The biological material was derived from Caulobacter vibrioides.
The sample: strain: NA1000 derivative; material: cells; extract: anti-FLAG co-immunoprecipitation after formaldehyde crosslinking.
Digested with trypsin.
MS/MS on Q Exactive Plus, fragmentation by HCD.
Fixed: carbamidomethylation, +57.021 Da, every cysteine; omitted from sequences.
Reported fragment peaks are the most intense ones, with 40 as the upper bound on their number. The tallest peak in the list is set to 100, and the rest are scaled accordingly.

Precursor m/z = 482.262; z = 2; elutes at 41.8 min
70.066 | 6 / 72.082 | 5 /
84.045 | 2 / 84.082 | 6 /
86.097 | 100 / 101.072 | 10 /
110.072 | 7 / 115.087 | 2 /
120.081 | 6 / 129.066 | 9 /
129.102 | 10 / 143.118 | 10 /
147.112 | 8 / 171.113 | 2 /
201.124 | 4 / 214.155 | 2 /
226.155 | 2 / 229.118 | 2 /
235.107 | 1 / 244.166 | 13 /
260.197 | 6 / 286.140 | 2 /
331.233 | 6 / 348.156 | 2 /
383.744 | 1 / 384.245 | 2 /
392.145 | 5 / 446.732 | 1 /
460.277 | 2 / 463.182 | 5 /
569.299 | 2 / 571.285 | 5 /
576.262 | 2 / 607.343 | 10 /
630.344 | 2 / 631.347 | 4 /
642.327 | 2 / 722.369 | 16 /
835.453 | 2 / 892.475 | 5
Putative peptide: AGLDFEALK
Confidence in the match: confident, 99%
Other candidates: none
Modifications: none; Elemental formula: C44H70N10O14; Cleavages seen: 8 of 8; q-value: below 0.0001; Neutral mass: 962.509 Da; Order taken from the database: none
Peak identities: 84.045 = imm. E-H2O | 84.082 = imm. K-NH3 | 86.097 = imm. L/I | 101.072 = a2 | 120.081 = imm. F | 129.066 = b2 | 129.102 = y1-H2O | 143.118 = int. GL-CO | 147.112 = y1 | 171.113 = int. GL | 201.124 = int. LD-CO | 214.155 = a3 | 229.118 = int. LD | 260.197 = y2 | 286.140 = int. GLD | 331.233 = y3 | 348.156 = int. FEA | 392.145 = int. DFE | 460.277 = y4 | 463.182 = int. DFEA | 607.343 = y5 | 722.369 = y6 | 835.453 = y7 | 892.475 = y8